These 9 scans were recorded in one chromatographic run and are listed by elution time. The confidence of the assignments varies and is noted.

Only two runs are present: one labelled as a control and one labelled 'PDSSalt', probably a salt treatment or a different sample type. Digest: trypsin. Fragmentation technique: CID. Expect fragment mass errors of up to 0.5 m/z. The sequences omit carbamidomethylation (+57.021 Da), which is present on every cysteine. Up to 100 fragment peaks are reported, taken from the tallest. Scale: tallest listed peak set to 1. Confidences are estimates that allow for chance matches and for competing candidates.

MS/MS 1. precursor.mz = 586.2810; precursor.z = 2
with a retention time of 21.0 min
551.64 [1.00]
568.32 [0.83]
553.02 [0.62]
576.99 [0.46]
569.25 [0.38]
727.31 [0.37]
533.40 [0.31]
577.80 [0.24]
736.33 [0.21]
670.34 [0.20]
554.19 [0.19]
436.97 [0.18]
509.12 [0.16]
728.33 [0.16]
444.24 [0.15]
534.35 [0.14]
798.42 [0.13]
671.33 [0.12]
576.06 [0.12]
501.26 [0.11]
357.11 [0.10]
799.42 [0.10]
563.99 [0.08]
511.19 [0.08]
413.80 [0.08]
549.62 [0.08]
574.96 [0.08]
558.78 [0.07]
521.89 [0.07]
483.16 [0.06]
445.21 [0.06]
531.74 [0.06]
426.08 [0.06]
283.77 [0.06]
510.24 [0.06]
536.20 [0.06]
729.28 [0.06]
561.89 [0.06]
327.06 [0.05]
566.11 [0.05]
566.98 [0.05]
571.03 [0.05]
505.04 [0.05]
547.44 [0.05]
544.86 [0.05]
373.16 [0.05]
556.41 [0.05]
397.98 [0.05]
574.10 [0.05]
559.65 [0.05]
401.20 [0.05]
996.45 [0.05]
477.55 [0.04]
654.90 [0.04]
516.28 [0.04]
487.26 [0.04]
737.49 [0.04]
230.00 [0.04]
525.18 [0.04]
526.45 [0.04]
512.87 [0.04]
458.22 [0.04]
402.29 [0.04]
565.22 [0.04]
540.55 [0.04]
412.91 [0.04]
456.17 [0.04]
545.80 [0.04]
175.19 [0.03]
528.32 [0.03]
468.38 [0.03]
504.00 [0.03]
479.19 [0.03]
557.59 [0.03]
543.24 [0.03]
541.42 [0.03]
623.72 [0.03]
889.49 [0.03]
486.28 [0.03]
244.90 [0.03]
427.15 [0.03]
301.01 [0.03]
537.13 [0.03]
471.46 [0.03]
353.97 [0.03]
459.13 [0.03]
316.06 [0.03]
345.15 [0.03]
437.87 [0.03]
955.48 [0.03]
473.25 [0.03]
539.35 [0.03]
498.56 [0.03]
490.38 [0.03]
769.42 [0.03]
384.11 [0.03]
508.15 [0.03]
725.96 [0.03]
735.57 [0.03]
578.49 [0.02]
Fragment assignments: 576.99: parent-H2O^2+, 727.31: y9, 670.34: y8, 728.33: y9 isotope, 444.24: b5, 798.42: y10, 501.26: b6, 483.16: b6-H2O, 445.21: b5 isotope, 426.08: b5-H2O, 373.16: b4, 996.45: b13, 516.28: y6, 175.19: y1, 473.25: a6, 769.42: b10
Possible peptides: {"GADEAGPGGGGGIR at M+1": "99%"}
PTMs: none
Precursor neutral mass: 1170.547 Da (M+1 peak)
Order not shown by the fragments: G1-E4, P7-G8, G11-I13

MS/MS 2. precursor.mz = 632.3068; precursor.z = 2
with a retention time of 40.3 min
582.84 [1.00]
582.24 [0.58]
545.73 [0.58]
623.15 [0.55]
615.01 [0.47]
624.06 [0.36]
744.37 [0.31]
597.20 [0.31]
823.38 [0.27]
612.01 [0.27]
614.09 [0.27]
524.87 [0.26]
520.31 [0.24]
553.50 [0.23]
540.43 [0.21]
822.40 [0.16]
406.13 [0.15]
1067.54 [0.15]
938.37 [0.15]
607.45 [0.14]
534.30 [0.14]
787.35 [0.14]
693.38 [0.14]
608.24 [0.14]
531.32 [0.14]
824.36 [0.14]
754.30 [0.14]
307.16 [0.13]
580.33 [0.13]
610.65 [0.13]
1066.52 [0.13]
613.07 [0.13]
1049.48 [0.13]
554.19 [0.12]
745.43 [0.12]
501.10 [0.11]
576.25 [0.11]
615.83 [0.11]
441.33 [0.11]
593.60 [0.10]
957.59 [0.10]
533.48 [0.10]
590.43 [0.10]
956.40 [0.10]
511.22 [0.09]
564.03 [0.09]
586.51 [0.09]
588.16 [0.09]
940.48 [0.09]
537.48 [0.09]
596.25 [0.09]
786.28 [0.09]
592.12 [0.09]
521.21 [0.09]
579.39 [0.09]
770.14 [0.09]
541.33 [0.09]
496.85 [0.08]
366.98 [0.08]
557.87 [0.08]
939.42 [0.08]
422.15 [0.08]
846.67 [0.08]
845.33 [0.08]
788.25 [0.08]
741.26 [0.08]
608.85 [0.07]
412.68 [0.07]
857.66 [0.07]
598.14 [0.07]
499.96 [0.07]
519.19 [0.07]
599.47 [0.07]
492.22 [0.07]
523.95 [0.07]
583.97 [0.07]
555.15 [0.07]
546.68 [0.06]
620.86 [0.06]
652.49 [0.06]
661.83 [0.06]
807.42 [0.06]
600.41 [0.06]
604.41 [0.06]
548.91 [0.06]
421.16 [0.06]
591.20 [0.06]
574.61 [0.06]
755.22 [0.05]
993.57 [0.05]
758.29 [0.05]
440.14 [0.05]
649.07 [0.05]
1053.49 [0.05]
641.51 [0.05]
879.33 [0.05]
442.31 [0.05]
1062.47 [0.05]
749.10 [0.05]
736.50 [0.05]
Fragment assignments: 582.24: y9^2+, 623.15: parent-H2O^2+, 744.37: b6, 406.13: y3, 938.37: y7, 307.16: y2 or b3-H2O, 1066.52: y8, 745.43: b6 isotope, 956.40: b8, 519.19: y4, 807.42: y6
Possible peptides: {"VPQMCQIVCK at M+1": "99%"}
PTMs: only the fixed ones
Precursor neutral mass: 1262.599 Da (M+1 peak)
Order not shown by the fragments: C5-Q6, C9-K10

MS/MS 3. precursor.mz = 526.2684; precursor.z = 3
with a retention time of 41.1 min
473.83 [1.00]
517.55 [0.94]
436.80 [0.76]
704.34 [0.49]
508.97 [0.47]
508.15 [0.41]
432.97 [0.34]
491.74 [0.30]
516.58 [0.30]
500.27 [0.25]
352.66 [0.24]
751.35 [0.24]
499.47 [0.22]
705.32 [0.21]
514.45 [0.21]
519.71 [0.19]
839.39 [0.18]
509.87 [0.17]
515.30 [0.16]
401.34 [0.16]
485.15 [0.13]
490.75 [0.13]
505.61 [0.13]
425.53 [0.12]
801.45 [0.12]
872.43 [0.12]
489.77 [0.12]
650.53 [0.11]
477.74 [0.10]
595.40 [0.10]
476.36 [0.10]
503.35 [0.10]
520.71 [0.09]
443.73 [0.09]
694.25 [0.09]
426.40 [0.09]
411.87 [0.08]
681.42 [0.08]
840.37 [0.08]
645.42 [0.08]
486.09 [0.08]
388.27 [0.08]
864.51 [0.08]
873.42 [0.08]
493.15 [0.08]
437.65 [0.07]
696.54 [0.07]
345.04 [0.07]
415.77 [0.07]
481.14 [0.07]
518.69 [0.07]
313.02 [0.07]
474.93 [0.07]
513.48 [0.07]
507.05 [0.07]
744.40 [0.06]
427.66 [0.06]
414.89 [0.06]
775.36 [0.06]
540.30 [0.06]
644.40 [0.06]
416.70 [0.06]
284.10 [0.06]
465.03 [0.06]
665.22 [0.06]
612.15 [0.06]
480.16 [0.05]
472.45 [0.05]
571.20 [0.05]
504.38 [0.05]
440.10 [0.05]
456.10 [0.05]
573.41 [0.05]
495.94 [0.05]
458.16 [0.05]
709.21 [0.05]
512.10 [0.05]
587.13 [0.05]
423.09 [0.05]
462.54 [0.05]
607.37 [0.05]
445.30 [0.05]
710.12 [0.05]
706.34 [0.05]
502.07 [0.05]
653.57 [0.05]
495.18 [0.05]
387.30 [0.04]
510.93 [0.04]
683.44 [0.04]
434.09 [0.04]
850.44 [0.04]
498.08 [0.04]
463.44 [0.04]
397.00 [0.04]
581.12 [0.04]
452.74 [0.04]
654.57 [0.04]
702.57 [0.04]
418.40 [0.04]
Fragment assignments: 436.80: b8^2+, 704.34: y6, 508.97: y9^2+, 352.66: y6^2+, 705.32: y6 isotope, 401.34: b7^2+, 485.15: b9^2+, 801.45: b7, 872.43: b8, 595.40: y11^2+, 476.36: b9-H2O^2+, 873.42: b8 isotope, 775.36: y7, 458.16: b4, 387.30: b3
Possible peptides: {"KEEATEIAPFDPTK at M+1": "98%"}
PTMs: none
Precursor neutral mass: 1575.783 Da (M+1 peak)
Order not shown by the fragments: K1-E3, E6-I7, F10-K14

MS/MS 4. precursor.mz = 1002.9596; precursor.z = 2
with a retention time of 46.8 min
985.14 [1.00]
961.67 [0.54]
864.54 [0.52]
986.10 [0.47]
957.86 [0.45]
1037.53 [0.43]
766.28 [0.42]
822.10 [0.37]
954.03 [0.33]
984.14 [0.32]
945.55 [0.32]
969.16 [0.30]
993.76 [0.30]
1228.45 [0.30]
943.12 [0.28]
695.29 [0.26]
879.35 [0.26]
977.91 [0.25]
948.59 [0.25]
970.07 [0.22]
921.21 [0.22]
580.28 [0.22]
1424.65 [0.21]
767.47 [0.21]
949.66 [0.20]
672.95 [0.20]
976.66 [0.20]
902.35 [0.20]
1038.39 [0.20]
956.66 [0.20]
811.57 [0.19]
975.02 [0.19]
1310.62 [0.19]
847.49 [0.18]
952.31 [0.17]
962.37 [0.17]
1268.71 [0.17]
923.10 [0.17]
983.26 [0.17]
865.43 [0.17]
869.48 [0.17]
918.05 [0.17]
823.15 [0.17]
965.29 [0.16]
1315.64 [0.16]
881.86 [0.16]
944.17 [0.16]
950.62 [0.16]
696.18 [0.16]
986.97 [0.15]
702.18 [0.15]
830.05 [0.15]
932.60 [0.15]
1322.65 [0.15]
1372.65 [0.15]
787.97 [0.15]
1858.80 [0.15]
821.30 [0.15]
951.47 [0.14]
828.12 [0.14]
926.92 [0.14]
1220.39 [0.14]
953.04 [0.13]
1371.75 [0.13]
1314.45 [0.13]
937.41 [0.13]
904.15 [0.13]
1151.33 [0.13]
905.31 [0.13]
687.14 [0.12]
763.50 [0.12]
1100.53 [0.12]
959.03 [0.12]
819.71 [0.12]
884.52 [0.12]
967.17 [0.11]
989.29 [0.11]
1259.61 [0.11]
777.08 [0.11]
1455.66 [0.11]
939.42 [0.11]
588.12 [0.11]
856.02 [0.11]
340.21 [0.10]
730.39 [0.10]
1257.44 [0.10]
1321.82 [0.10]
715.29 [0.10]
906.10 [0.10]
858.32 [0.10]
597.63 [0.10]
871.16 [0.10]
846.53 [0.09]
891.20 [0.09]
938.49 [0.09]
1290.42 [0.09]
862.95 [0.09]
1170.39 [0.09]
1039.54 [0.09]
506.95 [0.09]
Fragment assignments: 864.54: y18^2+, 1037.53: y10, 766.28: y7, 695.29: y6, 879.35: y8, 580.28: y5, 1424.65: b15, 767.47: y7 isotope, 1038.39: y10 isotope, 696.18: y6 isotope, 1371.75: y14, 1314.45: y13, 939.42: a10, 730.39: b8-NH3, 1257.44: y12
Possible peptides: {"IYGGNQGGGYSALADSSVCK at M+1": "99%"}
PTMs: only the fixed ones
Precursor neutral mass: 2003.905 Da (M+1 peak)
Order not shown by the fragments: I1-Y2, G3-Q6, G9-Y10, S11-A12, S16-K20

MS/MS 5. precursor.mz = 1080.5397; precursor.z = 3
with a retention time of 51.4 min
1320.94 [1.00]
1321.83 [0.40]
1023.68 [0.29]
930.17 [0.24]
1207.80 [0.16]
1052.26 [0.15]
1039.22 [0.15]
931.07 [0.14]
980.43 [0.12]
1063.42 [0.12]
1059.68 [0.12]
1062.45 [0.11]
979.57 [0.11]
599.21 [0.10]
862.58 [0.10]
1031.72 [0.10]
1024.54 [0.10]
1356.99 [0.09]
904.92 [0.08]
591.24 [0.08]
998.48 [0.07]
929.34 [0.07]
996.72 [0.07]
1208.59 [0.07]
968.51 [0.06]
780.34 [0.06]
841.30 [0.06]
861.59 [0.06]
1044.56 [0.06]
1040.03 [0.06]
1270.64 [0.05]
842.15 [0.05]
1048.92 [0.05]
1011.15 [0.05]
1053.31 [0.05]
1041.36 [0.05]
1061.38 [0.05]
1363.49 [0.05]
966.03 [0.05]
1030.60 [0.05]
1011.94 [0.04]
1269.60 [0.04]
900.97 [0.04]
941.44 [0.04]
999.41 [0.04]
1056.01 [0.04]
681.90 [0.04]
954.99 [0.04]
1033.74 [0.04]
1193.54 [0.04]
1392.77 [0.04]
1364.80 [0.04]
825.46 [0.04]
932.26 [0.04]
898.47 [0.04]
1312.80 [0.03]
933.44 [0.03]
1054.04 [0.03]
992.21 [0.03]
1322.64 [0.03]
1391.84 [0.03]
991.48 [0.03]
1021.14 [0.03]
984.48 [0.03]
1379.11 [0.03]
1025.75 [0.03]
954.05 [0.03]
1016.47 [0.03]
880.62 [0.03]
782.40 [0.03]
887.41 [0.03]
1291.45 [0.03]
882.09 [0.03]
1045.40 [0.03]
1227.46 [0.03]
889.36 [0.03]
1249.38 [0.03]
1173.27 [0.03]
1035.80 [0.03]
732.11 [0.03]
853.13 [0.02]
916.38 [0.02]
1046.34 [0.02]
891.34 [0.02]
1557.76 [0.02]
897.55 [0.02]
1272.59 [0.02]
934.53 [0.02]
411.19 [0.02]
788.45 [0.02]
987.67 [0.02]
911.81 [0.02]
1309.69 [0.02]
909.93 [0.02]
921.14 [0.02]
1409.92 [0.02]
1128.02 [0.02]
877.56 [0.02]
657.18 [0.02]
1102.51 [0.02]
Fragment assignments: 1320.94: y26^2+, 1023.68: y20^2+, 1207.80: y24^2+, 599.21: b6, 904.92: y27^3+, 1193.54: b12, 825.46: b8, 1391.84: y28^2+, 1016.47: y9, 1557.76: b16
Possible peptides: {"VEVEAAPEPEAAPPAVPAAEPEAPAKDVTEEK at M+1": "75%"}
Precursor neutral mass: 3238.597 Da (M+1 peak)

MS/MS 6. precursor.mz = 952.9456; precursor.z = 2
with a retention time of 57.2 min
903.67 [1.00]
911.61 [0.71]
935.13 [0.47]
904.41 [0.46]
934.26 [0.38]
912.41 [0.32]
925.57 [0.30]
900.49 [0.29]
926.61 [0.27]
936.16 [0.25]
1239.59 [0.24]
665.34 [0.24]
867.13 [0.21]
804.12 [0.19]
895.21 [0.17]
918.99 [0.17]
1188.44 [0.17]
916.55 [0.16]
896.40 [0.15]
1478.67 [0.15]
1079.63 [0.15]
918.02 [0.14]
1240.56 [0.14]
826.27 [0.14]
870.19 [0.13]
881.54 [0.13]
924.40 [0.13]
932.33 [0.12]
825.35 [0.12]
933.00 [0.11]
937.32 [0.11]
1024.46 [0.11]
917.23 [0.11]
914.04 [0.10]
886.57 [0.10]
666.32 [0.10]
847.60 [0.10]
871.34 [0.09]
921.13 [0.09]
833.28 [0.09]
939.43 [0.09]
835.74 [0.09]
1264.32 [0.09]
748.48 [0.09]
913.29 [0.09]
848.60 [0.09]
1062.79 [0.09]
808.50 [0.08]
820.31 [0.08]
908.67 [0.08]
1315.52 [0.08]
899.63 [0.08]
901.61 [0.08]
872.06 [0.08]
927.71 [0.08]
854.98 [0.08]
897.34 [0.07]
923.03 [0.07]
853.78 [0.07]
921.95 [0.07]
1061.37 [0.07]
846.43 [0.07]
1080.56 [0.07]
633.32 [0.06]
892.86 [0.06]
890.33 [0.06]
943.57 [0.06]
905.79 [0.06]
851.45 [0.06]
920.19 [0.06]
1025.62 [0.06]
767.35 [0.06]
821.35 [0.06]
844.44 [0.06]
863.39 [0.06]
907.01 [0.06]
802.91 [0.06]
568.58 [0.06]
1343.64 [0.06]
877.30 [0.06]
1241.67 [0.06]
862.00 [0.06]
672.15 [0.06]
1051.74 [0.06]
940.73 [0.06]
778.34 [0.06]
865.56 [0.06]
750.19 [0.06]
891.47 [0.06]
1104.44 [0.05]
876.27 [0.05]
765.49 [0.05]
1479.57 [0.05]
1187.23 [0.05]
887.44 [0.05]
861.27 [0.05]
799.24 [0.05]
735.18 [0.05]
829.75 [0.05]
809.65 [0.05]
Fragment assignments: 1239.59: b10, 665.34: y5, 896.40: y7, 1478.67: y11, 1079.63: b9, 1240.56: b10 isotope, 825.35: y6, 1024.46: y8, 666.32: y5 isotope, 1315.52: y10, 897.34: y7 isotope, 1080.56: b9 isotope, 1025.62: y8 isotope, 863.39: b7-NH3, 1479.57: y11 isotope
Possible peptides: {"NVVLYQYQACPFCNK at M+1": "90%"}
PTMs: only the fixed ones
Precursor neutral mass: 1903.877 Da (M+1 peak)
Order not shown by the fragments: N1-L4, Q6-Y7, P11-K15

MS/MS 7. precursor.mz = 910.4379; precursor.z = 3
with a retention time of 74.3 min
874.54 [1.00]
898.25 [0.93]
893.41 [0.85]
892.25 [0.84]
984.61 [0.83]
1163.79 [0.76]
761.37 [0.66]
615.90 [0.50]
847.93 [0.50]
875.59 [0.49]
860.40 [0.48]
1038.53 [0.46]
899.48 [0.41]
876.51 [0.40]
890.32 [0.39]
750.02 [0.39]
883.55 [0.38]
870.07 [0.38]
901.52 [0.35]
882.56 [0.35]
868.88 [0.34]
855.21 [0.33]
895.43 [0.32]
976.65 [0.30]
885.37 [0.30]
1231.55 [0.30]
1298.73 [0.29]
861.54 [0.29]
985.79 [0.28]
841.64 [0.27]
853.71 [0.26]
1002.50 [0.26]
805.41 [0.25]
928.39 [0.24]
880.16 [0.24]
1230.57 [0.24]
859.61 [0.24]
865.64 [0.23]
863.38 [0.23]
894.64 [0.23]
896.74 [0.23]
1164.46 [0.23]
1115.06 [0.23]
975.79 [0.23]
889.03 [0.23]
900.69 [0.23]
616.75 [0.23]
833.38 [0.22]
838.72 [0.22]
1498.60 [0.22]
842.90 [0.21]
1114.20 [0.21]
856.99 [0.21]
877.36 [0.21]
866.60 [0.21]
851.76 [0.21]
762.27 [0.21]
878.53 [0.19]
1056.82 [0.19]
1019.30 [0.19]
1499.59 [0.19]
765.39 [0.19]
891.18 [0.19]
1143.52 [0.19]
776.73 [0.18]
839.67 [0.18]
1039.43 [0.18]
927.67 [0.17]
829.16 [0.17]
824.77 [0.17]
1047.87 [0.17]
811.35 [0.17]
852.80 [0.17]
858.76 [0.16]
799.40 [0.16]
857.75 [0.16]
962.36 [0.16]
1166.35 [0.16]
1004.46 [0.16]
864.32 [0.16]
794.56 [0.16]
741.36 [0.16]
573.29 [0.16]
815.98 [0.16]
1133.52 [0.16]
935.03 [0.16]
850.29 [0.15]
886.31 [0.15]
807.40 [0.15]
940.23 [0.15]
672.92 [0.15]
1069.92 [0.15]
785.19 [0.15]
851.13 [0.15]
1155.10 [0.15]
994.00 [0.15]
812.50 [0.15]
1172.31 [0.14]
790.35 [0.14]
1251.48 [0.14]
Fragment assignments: 874.54: y8, 984.61: b18^2+, 1163.79: b22^2+, 761.37: y7, 615.90: y11^2+, 875.59: y8 isotope, 750.02: b14^2+, 855.21: y15^2+ or b16-H2O^2+, 1002.50: y9, 1230.57: y11, 833.38: b8, 1498.60: b14, 1114.20: b21^2+, 762.27: y7 isotope, 1499.59: b14 isotope, 573.29: y5, 1133.52: y10, 672.92: y12^2+
Possible peptides: {"VSPAIDHLDAYDSNPMQLGMAVVER at M+1": "80%", "VSPAIDHLDAYDSN(deam)PMQLGMAVVER": "5%"}
The 1 Da shift has two readings: isotope or deamidation.
Precursor neutral mass: 2728.292 Da (M+1 peak)

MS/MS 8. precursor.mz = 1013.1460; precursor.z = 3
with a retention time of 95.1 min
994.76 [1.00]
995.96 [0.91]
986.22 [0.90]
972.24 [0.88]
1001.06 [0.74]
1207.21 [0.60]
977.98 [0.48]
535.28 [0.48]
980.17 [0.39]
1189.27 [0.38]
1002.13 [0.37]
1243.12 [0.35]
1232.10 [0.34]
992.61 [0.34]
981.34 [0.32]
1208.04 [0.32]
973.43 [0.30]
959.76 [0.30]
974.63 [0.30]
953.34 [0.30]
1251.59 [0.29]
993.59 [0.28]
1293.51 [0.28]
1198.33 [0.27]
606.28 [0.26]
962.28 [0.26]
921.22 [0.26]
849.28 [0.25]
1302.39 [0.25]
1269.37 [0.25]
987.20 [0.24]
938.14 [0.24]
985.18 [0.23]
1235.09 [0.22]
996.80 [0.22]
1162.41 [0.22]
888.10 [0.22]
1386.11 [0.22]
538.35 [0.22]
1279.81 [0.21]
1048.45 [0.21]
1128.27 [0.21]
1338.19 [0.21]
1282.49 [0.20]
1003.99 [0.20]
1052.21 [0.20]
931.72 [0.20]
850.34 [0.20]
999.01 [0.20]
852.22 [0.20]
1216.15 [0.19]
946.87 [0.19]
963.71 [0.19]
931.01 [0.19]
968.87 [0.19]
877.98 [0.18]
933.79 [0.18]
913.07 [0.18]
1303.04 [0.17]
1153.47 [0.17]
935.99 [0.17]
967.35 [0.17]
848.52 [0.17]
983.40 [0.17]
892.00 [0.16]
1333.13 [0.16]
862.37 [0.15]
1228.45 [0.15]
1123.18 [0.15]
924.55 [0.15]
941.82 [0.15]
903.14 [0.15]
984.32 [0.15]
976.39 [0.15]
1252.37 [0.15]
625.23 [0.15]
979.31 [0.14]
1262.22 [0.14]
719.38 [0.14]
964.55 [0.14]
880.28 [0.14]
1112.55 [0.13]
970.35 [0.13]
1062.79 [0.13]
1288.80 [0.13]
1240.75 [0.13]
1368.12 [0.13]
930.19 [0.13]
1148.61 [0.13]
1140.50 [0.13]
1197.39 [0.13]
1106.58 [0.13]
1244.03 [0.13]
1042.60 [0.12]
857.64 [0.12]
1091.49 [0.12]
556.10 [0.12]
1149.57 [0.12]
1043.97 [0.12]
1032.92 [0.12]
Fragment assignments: 1207.21: b23-H2O^2+, 535.28: y4, 1251.59: b24^2+, 606.28: y5, 1302.39: b25^2+, 1282.49: y11, 1216.15: b23^2+, 877.98: b17^2+, 892.00: y16^2+, 719.38: y6, 1140.50: b11
Possible peptides: {"DPETLSPGLTENPFANAFDEATLATMQR at M+1": "70%"}
Precursor neutral mass: 3036.416 Da (M+1 peak)

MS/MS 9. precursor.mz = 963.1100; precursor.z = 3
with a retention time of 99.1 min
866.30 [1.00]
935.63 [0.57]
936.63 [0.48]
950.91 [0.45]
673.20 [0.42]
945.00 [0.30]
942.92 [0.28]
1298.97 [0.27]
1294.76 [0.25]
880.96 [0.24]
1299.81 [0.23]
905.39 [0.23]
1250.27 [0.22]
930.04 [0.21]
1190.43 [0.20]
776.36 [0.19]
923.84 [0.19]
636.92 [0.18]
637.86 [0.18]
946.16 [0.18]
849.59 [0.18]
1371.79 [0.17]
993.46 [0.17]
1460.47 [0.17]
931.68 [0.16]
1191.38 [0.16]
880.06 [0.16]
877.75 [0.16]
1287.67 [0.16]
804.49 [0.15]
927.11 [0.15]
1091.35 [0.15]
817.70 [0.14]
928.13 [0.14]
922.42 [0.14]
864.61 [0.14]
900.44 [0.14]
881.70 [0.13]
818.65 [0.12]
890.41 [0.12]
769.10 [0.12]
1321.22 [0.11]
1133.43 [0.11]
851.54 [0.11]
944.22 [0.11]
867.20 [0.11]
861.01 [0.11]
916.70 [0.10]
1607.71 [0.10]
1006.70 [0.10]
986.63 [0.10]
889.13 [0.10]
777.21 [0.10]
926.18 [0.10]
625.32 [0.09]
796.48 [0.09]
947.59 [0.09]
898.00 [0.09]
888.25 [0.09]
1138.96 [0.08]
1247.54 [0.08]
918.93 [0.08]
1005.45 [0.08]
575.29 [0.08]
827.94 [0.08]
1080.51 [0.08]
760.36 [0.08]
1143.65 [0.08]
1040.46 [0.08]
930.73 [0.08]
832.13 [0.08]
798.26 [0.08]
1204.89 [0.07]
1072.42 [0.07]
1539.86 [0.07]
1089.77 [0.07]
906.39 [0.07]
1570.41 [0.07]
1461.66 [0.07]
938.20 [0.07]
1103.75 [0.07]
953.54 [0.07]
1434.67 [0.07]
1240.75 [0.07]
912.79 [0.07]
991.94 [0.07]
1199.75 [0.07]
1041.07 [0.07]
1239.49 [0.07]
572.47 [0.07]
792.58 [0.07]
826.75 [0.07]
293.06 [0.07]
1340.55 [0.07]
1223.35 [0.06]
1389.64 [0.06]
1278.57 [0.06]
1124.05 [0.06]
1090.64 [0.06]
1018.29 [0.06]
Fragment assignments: 935.63: b17^2+, 942.92: y17^2+, 1294.76: y23^2+, 905.39: y8, 1250.27: b23^2+, 1190.43: b11, 776.36: y7, 849.59: y15^2+, 1460.47: b14, 1191.38: b11 isotope, 877.75: b16^2+, 804.49: b15^2+, 1091.35: b10, 1133.43: y10, 1607.71: b15, 777.21: y7 isotope, 888.25: y8-NH3, 760.36: b7, 906.39: y8 isotope, 1461.66: b14 isotope, 991.94: b18^2+, 1389.64: b13, 1018.29: y9
Possible peptides: {"GLEPSEFEDSVAQAFFDLEN(deam)GSQELK": "90%"}
PTMs: deamidation on N20
Precursor neutral mass: 2886.308 Da
Order not shown by the fragments: G1-E3, P4-F7, E8-D9, A12-Q13, N20-Q23, E24-K26